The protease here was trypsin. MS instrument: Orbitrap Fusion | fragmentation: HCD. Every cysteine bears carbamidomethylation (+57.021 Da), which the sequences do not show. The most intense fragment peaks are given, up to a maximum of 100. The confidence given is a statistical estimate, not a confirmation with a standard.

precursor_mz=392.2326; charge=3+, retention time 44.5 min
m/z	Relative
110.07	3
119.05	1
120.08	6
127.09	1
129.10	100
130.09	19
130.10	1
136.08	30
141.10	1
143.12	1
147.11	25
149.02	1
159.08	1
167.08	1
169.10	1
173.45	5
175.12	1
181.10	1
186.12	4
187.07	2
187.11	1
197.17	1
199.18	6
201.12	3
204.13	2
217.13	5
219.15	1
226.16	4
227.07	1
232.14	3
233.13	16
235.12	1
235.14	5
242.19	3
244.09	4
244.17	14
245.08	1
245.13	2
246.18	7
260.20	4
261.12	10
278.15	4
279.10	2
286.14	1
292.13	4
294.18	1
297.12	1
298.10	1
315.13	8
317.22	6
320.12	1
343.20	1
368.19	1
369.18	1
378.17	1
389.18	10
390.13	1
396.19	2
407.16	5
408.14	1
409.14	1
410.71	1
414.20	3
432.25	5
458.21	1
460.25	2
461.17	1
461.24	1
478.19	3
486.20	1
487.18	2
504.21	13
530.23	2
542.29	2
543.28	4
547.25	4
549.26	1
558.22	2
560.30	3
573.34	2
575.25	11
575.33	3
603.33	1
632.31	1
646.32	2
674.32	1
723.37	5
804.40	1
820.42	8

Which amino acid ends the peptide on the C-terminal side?
Lysine, symbol K.

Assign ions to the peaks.
m/z 147.11: y1+
m/z 246.18: y2+
m/z 317.22: y3+
m/z 432.25: y4+
m/z 560.30: y5+
m/z 723.37: y6+
m/z 820.42: y7+
m/z 410.71: y7++
m/z 129.10: y1-H2O+
m/z 130.09: y1-NH3+
m/z 542.29: y5-H2O+
m/z 543.28: y5-NH3+
m/z 199.18: a2+
m/z 286.14: int. DAV
m/z 315.13: int. QDA
m/z 389.18: int. PYQ
m/z 407.16: int. YQD
m/z 414.20: int. QDAV
m/z 478.19: int. YQDA
m/z 504.21: int. PYQD
m/z 575.25: int. PYQDA
m/z 674.32: int. PYQDAV
m/z 136.08: immonium Y

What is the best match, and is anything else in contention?
ILKPYQDAVK
P(correct): 0.99

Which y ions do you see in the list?
y1, y2, y3, y4, y5, y6 and y7.